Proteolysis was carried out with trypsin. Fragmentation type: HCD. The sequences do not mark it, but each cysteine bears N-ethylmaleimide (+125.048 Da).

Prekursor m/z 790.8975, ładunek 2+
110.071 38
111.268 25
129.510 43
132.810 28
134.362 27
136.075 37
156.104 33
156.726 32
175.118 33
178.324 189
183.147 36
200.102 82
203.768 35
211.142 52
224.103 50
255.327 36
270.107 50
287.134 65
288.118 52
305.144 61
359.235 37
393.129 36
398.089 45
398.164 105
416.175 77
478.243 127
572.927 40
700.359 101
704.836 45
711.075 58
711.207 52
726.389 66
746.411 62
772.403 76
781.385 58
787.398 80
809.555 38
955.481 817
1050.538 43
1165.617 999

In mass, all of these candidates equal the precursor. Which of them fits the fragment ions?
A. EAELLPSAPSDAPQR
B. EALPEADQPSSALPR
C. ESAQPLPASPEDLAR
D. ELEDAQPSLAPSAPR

C fits best.

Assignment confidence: 99%
Fragment assignments: y1 at 175.12, internal PL-28 at 183.15, internal AQ at 200.10, internal PL at 211.14, b3-18 at 270.11, internal SAQ at 287.13, b3 at 288.12, y3 at 359.24, b4-18 at 398.16, b4 at 416.18, y9^2 at 478.24, y6 at 700.36, y7 at 787.40, y9 at 955.48, y11 at 1165.62